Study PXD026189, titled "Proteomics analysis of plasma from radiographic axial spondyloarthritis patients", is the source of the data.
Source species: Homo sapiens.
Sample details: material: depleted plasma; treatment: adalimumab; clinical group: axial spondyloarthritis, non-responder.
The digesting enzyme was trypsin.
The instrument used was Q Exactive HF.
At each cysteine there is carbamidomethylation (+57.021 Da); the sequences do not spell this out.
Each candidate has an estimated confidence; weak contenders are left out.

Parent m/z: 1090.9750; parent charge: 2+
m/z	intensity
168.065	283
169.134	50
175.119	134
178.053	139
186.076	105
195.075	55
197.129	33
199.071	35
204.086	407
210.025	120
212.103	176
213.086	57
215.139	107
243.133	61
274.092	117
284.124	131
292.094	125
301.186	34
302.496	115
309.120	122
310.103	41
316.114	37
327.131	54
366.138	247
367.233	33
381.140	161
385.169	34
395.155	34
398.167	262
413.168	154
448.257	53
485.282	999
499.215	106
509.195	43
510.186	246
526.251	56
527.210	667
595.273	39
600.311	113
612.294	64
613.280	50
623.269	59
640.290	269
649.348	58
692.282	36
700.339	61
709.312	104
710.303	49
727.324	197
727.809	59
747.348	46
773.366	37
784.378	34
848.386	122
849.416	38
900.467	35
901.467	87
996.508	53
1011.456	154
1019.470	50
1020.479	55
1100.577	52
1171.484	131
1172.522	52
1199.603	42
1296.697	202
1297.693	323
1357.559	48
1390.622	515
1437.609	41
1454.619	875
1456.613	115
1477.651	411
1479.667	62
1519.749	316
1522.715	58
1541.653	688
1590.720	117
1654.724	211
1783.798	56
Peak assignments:
175.119,y1
485.282,y4
600.311,y5
747.348,y6
848.386,y7
1011.456,y8
1171.484,y9
1357.559,y10
1454.619,y11
727.809,y11²⁺
1541.653,y12
1654.724,y13
1783.798,y14
212.103,b2
327.131,b3
398.167,b4
527.210,b5
640.290,b6
727.324,b7
1390.622,y11-CH4SO
1437.609,y11-NH3
1477.651,y12-CH4SO
195.075,b2-NH3
309.120,b3-H2O
310.103,b3-NH3
381.140,b4-NH3
509.195,b5-H2O
510.186,b5-NH3
623.269,b6-NH3
709.312,b7-H2O
710.303,b7-NH3
499.215,a5
612.294,a6
213.086,int. PD
215.139,int. EI-CO
243.133,int. EI
284.124,int. PDA
316.114,int. DAE
413.168,int. PDAE
526.251,int. PDAEI
613.280,int. PDAEIS
Sequences that fit:
#1 NPDAEISPWCYTM(+15.99)DPNVR (0.99)
Modifications: oxidation on M13
Molecular formula: C93H137N25O32S2
Calculated monoisotopic mass: 2179.9303 Da
Error: +2.4 ppm
Intensity explained: 67%
Cleavages seen: 14 of 17
Source protein: Apolipoprotein(a) (LPA, P08519)
Protein positions: 1219-1236
Species: Homo sapiens